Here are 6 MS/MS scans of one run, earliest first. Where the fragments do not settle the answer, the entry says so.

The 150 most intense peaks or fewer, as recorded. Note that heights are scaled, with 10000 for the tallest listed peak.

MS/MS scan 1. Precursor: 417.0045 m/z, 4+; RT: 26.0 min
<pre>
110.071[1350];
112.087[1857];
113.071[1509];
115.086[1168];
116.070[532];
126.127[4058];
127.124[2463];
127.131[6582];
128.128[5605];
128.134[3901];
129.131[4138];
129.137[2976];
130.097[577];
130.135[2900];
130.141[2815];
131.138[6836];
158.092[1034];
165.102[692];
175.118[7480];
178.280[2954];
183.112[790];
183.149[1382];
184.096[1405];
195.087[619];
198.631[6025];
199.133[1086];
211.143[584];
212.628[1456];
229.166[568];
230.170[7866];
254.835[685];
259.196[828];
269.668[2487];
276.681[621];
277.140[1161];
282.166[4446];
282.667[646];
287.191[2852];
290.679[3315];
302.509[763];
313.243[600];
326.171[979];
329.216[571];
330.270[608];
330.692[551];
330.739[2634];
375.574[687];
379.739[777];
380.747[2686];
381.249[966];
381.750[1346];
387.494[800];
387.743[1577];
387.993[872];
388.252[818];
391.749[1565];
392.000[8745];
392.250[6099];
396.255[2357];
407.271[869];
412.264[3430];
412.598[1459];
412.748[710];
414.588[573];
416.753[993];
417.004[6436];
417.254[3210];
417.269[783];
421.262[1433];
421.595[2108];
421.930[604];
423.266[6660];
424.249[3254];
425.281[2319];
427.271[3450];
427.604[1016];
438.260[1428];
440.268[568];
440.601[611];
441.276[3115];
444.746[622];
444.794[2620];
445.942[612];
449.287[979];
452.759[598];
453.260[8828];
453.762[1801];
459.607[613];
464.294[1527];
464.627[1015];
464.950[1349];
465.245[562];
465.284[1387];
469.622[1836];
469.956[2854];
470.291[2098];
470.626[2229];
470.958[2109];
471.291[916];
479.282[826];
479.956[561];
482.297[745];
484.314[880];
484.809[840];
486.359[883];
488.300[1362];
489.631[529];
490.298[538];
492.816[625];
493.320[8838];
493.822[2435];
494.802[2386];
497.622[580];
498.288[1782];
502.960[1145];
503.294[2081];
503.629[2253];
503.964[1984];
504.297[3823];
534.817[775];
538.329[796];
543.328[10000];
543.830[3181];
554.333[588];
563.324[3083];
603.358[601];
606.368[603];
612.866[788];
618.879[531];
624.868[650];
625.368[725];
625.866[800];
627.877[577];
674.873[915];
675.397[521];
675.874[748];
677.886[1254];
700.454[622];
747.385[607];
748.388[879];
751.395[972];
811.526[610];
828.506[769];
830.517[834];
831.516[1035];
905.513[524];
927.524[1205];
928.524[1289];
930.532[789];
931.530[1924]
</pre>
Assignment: [+229.1629]-GHRPLDK[+100.0160]K[+229.1629]R (90%)
Fragment ions: 175.118 -> y1, 380.747 -> y3++, 438.260 -> y4++, 494.802 -> y5++, 543.328 -> y6++, 414.588 -> y7+++, 287.191 -> b1, 424.249 -> b2, 212.628 -> b2++, 290.679 -> b3++, 905.513 -> b6, 453.260 -> b6++, 302.509 -> b6+++, 158.092 -> y1-NH3, 534.817 -> y6-NH3++, 612.866 -> y7-NH3++, 563.324 -> b3-NH3, 282.166 -> b3-NH3++, 330.692 -> b4-NH3++, 444.746 -> b6-NH3++, 259.196 -> a1, 396.255 -> a2, 412.748 -> p-NH3++++, 417.004 -> p++++, 326.171 -> int. PLD, 110.071 -> immonium H, 112.087 -> immonium R-NH3, 230.170 -> whole tag, 126.127 -> reporter ion, 127.124 -> reporter ion, 127.131 -> reporter ion, 128.128 -> reporter ion, 128.134 -> reporter ion, 129.131 -> reporter ion, 129.137 -> reporter ion, 130.135 -> reporter ion, 130.141 -> reporter ion, 131.138 -> reporter ion, 282.667 -> b3-NH3++ M+1, 381.249 -> y3++ M+1, 417.254 -> p++++ M+1, 453.762 -> b6++ M+1, 543.830 -> y6++ M+1

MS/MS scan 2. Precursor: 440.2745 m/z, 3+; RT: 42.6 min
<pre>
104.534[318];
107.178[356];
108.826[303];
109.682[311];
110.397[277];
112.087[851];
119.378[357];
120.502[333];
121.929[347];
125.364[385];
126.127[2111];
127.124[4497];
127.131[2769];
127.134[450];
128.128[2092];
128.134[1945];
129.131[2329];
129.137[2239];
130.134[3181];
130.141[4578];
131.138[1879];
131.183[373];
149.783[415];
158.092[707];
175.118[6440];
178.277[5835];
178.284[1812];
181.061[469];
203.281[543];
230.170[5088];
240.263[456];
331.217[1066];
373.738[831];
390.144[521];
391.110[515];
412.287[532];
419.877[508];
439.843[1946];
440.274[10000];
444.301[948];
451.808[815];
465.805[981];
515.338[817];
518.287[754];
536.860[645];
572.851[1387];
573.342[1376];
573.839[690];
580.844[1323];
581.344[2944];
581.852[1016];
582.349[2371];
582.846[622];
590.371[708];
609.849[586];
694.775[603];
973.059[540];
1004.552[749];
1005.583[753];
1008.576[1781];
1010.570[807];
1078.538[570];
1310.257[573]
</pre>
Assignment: [+229.1629]-TLEK[+229.1629]VDR (99%)
Fragment ions: 175.118 -> y1, 373.738 -> y4++, 331.217 -> b1, 444.301 -> b2, 573.342 -> b3, 465.805 -> b4++, 515.338 -> b5++, 572.851 -> b6++, 158.092 -> y1-NH3, 440.274 -> p+++, 112.087 -> immonium R-NH3, 230.170 -> whole tag, 126.127 -> reporter ion, 127.124 -> reporter ion, 127.131 -> reporter ion, 127.134 -> reporter ion, 128.128 -> reporter ion, 128.134 -> reporter ion, 129.131 -> reporter ion, 129.137 -> reporter ion, 130.134 -> reporter ion, 130.141 -> reporter ion, 131.138 -> reporter ion

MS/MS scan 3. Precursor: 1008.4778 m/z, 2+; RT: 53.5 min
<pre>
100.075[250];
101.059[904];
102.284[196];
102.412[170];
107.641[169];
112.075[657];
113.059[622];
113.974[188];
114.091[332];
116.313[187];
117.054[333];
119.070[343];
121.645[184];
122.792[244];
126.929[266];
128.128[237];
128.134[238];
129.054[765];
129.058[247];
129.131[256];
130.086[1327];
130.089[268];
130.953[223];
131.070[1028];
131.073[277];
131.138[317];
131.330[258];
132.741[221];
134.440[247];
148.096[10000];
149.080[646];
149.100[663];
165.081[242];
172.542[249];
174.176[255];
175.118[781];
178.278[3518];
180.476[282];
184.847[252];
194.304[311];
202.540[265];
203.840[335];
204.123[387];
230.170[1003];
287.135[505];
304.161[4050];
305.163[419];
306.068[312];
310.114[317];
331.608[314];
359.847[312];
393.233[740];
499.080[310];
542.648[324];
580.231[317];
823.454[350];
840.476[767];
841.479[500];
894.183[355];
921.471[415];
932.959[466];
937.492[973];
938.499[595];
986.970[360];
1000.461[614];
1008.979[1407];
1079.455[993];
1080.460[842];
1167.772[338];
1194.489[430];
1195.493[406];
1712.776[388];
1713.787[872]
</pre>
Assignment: [+229.1629]-YTATRDNC[+57.0215]C[+57.0215]ILDER (80%)
Fragment ions: 175.118 -> y1, 304.161 -> y2, 1079.455 -> y8, 1194.489 -> y9, 393.233 -> b1, 937.492 -> b6, 1712.776 -> b12, 287.135 -> y2-NH3, 230.170 -> whole tag, 128.128 -> reporter ion, 128.134 -> reporter ion, 129.131 -> reporter ion, 131.138 -> reporter ion, 305.163 -> y2 M+1, 938.499 -> b6 M+1, 1080.460 -> y8 M+1, 1195.493 -> y9 M+1

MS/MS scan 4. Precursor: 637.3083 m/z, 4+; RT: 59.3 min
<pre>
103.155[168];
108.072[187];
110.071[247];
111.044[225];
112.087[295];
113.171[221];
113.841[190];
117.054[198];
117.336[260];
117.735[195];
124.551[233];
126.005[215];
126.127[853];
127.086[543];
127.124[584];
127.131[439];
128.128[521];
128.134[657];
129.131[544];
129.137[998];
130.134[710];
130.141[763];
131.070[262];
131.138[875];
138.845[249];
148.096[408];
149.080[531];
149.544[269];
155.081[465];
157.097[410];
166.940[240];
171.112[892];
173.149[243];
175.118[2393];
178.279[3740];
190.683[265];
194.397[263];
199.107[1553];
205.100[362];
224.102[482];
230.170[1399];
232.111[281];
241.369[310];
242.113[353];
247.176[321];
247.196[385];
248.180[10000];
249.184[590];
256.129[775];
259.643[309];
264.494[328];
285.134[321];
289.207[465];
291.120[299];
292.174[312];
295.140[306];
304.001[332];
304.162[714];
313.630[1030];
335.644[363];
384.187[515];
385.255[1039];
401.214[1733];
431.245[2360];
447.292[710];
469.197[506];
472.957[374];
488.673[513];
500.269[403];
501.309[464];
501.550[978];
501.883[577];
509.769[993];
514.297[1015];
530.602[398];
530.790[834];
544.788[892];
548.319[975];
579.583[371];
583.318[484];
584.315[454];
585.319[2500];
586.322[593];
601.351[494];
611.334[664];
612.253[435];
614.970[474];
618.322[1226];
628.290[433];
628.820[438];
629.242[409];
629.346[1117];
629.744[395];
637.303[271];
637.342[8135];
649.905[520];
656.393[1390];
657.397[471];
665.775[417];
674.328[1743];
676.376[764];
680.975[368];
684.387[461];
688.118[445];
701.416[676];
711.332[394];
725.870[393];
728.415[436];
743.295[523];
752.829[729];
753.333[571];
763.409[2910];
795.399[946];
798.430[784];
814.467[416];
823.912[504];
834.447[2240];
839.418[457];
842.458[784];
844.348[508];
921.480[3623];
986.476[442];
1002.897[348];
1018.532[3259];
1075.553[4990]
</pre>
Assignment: HEK[+229.1629]TPEHFPEAGLTMNYC[+57.0215]R (65%)
Fragment ions: 175.118 -> y1, 612.253 -> y4, 743.295 -> y5, 844.348 -> y6, 544.788 -> b7++, 618.322 -> b8++, 795.399 -> b12++, 530.602 -> b12+++, 110.071 -> immonium H, 112.087 -> immonium R-NH3, 230.170 -> whole tag, 126.127 -> reporter ion, 127.124 -> reporter ion, 127.131 -> reporter ion, 128.128 -> reporter ion, 128.134 -> reporter ion, 129.131 -> reporter ion, 129.137 -> reporter ion, 130.134 -> reporter ion, 130.141 -> reporter ion, 131.138 -> reporter ion

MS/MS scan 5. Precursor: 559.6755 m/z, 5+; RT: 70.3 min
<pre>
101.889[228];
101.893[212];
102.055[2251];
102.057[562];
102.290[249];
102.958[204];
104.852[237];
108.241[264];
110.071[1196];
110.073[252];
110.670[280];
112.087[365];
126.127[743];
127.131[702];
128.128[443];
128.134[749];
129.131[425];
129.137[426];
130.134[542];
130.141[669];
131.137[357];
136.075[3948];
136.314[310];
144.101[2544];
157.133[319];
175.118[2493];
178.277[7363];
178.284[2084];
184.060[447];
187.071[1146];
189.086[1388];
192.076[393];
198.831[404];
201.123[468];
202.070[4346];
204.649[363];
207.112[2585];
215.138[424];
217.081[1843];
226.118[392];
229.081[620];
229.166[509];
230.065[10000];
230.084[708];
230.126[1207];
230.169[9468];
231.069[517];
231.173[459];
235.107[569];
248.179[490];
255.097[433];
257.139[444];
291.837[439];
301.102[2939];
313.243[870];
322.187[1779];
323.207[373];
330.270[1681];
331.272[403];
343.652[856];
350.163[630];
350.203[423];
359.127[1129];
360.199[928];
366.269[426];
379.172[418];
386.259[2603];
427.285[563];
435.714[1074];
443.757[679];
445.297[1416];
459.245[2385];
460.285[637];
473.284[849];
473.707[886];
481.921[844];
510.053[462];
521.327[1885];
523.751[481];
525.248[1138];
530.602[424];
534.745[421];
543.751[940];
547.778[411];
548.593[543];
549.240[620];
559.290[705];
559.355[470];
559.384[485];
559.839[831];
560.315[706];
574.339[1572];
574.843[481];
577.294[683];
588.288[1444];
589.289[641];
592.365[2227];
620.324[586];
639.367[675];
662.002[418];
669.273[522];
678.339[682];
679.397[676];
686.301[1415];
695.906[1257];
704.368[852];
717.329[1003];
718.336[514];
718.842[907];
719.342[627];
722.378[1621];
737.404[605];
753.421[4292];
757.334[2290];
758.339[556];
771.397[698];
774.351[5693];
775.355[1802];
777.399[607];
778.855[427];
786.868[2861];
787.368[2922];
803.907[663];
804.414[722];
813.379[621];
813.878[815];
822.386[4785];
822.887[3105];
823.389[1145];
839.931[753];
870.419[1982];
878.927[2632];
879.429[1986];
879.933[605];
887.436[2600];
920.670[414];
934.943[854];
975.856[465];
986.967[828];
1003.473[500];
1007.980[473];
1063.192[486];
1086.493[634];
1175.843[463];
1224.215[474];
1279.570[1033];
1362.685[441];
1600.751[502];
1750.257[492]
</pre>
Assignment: [+229.1629]-EAYK[+100.0160]SEIAHRYNDLGEEHFR picked at isotope +1 (90%)
Fragment ions: 175.118 -> y1, 322.187 -> y2, 459.245 -> y3, 230.126 -> y3++, 588.288 -> y4, 717.329 -> y5, 774.351 -> y6, 887.436 -> y7, 1279.570 -> y10, 786.868 -> y12++, 822.386 -> y13++, 548.593 -> y13+++, 878.927 -> y14++, 986.967 -> y16++, 350.163 -> y5-H2O++, 813.379 -> y13-H2O++, 813.878 -> y13-NH3++, 934.943 -> y15-NH3++, 549.240 -> int. RYND, 102.055 -> immonium E, 110.071 -> immonium H, 112.087 -> immonium R-NH3, 136.075 -> immonium Y, 230.169 -> whole tag, 126.127 -> reporter ion, 127.131 -> reporter ion, 128.128 -> reporter ion, 128.134 -> reporter ion, 129.131 -> reporter ion, 129.137 -> reporter ion, 130.134 -> reporter ion, 130.141 -> reporter ion, 131.137 -> reporter ion, 231.173 -> whole tag M+1, 589.289 -> y4 M+1, 718.336 -> y5 M+1, 775.355 -> y6 M+1, 787.368 -> y12++ M+1, 822.887 -> y13++ M+1, 823.389 -> y13++ M+2, 879.429 -> y14++ M+1, 879.933 -> y14++ M+2

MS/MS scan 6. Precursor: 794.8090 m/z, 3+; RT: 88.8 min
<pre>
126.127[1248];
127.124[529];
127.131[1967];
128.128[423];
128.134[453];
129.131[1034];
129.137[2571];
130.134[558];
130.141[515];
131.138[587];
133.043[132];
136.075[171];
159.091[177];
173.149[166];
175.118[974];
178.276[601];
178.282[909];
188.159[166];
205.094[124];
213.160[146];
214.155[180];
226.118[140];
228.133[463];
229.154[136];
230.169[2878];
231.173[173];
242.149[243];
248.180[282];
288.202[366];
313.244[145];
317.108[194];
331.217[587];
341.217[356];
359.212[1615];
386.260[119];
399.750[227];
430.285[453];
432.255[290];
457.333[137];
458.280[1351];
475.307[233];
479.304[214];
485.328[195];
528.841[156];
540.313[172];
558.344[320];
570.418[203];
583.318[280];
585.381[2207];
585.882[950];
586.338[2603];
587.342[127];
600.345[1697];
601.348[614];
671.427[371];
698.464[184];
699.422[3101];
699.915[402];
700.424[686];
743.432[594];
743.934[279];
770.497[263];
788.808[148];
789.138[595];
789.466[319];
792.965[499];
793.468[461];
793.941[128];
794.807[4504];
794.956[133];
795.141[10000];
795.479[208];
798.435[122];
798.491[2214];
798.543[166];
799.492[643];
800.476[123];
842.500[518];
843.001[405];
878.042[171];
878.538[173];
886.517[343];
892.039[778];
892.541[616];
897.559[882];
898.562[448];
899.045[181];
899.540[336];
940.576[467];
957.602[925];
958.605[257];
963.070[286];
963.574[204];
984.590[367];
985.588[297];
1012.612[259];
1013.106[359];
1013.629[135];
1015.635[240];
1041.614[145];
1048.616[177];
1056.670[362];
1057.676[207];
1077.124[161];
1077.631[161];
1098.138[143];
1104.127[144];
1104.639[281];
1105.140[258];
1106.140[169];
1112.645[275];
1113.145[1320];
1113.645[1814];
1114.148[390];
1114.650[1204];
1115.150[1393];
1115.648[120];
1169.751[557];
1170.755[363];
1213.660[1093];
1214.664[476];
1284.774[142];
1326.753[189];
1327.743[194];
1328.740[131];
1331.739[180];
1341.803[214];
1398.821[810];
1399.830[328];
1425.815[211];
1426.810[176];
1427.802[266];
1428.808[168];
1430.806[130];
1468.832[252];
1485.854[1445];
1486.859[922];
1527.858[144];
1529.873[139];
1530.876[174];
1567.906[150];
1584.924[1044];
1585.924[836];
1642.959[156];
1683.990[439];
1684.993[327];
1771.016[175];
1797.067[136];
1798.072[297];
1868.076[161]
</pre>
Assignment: [+229.1629]-EVQLVVSGGDLVK[+229.1629]PAGSLR (75%)
Fragment ions: 175.118 -> y1, 288.202 -> y2, 432.255 -> y4, 600.345 -> y6, 957.602 -> y7, 479.304 -> y7++, 1056.670 -> y8, 528.841 -> y8++, 1169.751 -> y9, 585.381 -> y9++, 1284.774 -> y10, 1341.803 -> y11, 1398.821 -> y12, 699.915 -> y12++, 1485.854 -> y13, 743.432 -> y13++, 1584.924 -> y14, 792.965 -> y14++, 1683.990 -> y15, 842.500 -> y15++, 1797.067 -> y16, 899.045 -> y16++, 963.070 -> y17++, 1012.612 -> y18++, 359.212 -> b1, 458.280 -> b2, 586.338 -> b3, 699.422 -> b4, 798.491 -> b5, 897.559 -> b6, 984.590 -> b7, 1041.614 -> b8, 1213.660 -> b10, 1326.753 -> b11, 1425.815 -> b12, 892.039 -> b13++, 583.318 -> y6-NH3, 1468.832 -> y13-NH3, 1567.906 -> y14-NH3, 331.217 -> a1, 430.285 -> a2, 558.344 -> a3, 671.427 -> a4, 770.497 -> a5, 788.808 -> p-H2O+++, 789.138 -> p-NH3+++, 794.807 -> p+++, 213.160 -> int. LV, 214.155 -> int. QL-CO, 226.118 -> int. PAG, 228.133 -> int. VQ, 242.149 -> int. QL, 317.108 -> int. SGGD, 341.217 -> int. VQL, 457.333 -> int. VK[+229.1629], 570.418 -> int. LVK[+229.1629], 230.169 -> whole tag, 126.127 -> reporter ion, 127.124 -> reporter ion, 127.131 -> reporter ion, 128.128 -> reporter ion, 128.134 -> reporter ion, 129.131 -> reporter ion, 129.137 -> reporter ion, 130.134 -> reporter ion, 130.141 -> reporter ion, 131.138 -> reporter ion, 231.173 -> whole tag M+1, 585.882 -> y9++ M+1, 587.342 -> b3 M+1, 601.348 -> y6 M+1, 700.424 -> b4 M+1, 743.934 -> y13++ M+1, 789.466 -> p-NH3+++ M+1, 793.468 -> y14++ M+1, 795.141 -> p+++ M+1, 795.479 -> p+++ M+2, 799.492 -> b5 M+1, 843.001 -> y15++ M+1, 892.541 -> b13++ M+1, 898.562 -> b6 M+1, 899.540 -> y16++ M+1, 958.605 -> y7 M+1, 963.574 -> y17++ M+1, 985.588 -> b7 M+1, 1013.106 -> y18++ M+1, 1057.676 -> y8 M+1, 1170.755 -> y9 M+1, 1214.664 -> b10 M+1, 1399.830 -> y12 M+1, 1426.810 -> b12 M+1, 1427.802 -> b12 M+2, 1428.808 -> b12 M+3, 1486.859 -> y13 M+1, 1585.924 -> y14 M+1, 1684.993 -> y15 M+1

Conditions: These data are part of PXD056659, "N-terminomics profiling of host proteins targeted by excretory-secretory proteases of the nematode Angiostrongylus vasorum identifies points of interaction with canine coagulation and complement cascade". Organisms in this study: Canis lupus familiaris and Angiostrongylus vasorum. Sample details: material: plasma (citrate); health: healthy; tmt channels: Angiostrongylus vasorum ESP-treated and PBS control, 5 dogs each; extract: post-polymer N-terminal peptides (TAILS). The digestion used trypsin. Measured on Orbitrap Fusion Lumos (HCD).